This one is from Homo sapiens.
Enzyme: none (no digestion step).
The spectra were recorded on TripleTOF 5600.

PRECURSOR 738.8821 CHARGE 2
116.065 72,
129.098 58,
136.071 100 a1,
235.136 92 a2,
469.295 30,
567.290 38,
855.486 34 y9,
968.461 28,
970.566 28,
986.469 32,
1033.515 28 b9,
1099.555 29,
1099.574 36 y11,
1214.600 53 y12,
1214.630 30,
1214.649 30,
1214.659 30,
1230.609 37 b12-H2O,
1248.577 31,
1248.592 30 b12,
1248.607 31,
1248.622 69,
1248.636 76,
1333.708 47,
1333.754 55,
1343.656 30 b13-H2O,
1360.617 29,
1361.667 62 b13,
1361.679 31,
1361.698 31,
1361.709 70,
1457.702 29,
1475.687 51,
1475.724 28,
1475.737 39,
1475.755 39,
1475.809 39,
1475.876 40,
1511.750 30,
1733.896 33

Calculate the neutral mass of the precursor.
1475.750 Da, obtained as 2 × (m/z − 1.00728).

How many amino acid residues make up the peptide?
The peptide has 14 residues.

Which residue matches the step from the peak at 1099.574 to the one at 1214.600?
The observed gap, 115.026, agrees with the residue mass of aspartate (D), 115.027.

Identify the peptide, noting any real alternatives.
YVDEDGVVRGASIP (almost certain)

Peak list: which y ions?
y9, y11 and y12.

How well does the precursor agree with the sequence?
The calculated value is m/z 738.8701, and the resulting error is +16.3 ppm.

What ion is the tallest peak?
m/z 136.071: a1, the first residue (Y), charge 1+, minus CO.